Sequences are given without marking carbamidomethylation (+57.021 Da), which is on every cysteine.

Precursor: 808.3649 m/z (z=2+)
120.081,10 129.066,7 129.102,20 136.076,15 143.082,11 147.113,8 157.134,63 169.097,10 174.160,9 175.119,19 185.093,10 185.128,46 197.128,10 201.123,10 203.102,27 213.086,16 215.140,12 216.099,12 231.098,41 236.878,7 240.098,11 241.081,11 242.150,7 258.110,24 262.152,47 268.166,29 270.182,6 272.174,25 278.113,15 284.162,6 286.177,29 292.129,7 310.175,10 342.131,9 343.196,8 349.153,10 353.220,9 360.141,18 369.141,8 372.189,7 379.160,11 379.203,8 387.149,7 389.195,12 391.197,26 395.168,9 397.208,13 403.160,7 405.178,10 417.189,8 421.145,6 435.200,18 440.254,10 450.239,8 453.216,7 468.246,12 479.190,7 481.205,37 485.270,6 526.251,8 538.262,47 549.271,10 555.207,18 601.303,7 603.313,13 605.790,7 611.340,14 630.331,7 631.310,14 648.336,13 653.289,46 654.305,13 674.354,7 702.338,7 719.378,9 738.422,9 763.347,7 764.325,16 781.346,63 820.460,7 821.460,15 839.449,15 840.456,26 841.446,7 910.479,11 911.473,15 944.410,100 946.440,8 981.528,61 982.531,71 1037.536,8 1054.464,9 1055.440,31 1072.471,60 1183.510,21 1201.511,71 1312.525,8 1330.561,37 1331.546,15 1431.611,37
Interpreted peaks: 944.410: y7 | 1201.511: y9 | 781.346: y6 | 157.134: a2 | 1072.471: y8 | 538.262: y4 | 262.152: y2 | 653.289: y5 | 185.128: b2 | 231.098: internal-TE | 1330.561: y10 | 1431.611: y11 | 1055.440: y8-NH3 | 268.166: b3-H2O | 286.177: b3 | 203.102: internal-TE-CO | 391.197: y3 | 258.110: internal-EQ | 1183.510: y9-H2O | 175.119: y1 | 360.141: internal-TEE | 213.086: internal-TE-H2O | 764.325: y6-NH3 | 136.076: immonium Y | 397.208: b4-H2O | 654.305: b6-H2O | 215.140: internal-LT | 240.098: internal-EQ-H2O | 197.128: internal-LT-H2O | 120.081: immonium F | 342.131: internal-TEE-H2O | 1054.464: y8-H2O | 526.251: b5-H2O | 369.141: internal-EEQ-H2O | 292.129: internal-QY | 387.149: internal-EEQ
Sequence: ALTEEQYQDFESR
Confidence in the match: 0.99
Mods: none
Formula: C69H102N18O27
Precursor mass error: -0.6 ppm
Matched intensity: 57%
Bond coverage: 11 of 12
Protein match: Probable phospholipid-transporting ATPase IIB (ATP9B, O43861)
Position in protein: 694-706
Protein's organism: Homo sapiens
Measured neutral mass: 1614.715 Da
Order taken from the database: A1-L2

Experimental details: Organism of origin: Homo sapiens. Recorded for this sample: strain: HEK 293 Jump In T-REx; material: cells; genotype: overexpression of strep-HA-tagged SLC15A3; treatment: doxycycline induction; dose: 1 µg/mL doxycycline; time: 24 h induction; medium: high-glucose DMEM with 10% FBS; extract: StrepTactin affinity purification. Digestion of the proteins employed trypsin. Peptides were fragmented with HCD and the spectra were recorded on Q Exactive.